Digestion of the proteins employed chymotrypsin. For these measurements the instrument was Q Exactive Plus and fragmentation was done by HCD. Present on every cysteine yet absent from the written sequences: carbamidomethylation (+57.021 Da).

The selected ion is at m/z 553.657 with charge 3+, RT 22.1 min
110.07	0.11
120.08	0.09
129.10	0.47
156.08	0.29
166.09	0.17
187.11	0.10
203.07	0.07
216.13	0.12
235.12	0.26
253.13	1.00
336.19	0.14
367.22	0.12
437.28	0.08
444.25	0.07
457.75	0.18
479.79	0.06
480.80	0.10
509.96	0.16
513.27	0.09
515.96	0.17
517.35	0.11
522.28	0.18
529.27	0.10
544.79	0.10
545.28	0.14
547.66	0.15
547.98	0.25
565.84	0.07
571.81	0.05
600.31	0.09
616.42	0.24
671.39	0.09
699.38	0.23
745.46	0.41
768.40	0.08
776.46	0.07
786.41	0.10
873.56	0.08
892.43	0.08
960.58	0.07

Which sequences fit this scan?
KREDAVSKEVTRKL - near certain

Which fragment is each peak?
- 187.11: internal VS
- 216.13: internal SK
- 437.28: y7^2+
- 457.75: b8^2+
- 480.80: y8^2+
- 513.27: b9-18^2+
- 517.35: y4
- 522.28: b9^2+
- 529.27: b4
- 547.66: parent-18^3+
- 547.98: parent-17^3+
- 565.84: y10^2+
- 571.81: b10^2+
- 600.31: b5
- 616.42: y5
- 699.38: b6
- 745.46: y6
- 768.40: b7-18
- 786.41: b7
- 873.56: y7
- 960.58: y8

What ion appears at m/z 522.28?
mz=522.28; ion=b9^2+; description=the first 9 residues (KREDAVSKE), charge 2+

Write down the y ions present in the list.
y4, y5, y6, y7, y8 and y10.